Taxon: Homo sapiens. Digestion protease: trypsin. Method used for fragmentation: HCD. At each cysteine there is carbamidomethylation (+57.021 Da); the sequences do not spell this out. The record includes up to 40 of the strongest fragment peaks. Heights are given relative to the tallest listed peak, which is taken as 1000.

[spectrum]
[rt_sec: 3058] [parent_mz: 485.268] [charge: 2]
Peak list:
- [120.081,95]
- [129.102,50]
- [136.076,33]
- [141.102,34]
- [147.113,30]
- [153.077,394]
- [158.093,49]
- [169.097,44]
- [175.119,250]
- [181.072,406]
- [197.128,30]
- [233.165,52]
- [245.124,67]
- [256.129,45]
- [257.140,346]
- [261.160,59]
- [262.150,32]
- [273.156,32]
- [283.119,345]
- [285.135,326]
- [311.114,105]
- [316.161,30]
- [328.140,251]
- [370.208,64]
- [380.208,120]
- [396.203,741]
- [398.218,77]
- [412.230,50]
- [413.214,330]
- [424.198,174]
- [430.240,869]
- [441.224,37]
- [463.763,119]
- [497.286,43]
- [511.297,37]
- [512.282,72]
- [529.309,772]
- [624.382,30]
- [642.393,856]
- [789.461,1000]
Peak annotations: 789.461 -> y7 | 430.240 -> y4 | 642.393 -> y6 | 529.309 -> y5 | 181.072 -> b1 | 153.077 -> a1 | 413.214 -> y4-NH3 | 328.140 -> b2 | 175.119 -> y1 | 120.081 -> imm. F | 512.282 -> y5-NH3 | 245.124 -> y2-NH3 | 261.160 -> internal FI | 233.165 -> internal FI-CO | 412.230 -> y4-H2O | 158.093 -> y1-NH3 | 256.129 -> internal PAS | 169.097 -> internal PA | 441.224 -> b3 | 511.297 -> y5-H2O | 141.102 -> internal PA-CO | 262.150 -> y2 | 197.128 -> internal VP | 316.161 -> y3-NH3 | 624.382 -> y6-H2O
Possible sequences:
1. [Carbamyl]-HFIVPASR | 90%
2. [Carbamyl]-HFLVPASR | 10%
These differ only by I and L, which have the same mass.
Chemical formula: C44H68N14O11 | Calculated mass: 968.5192 Da | Cleavages seen: 6 of 7 | Order not fixed by the main ion series: P5-A6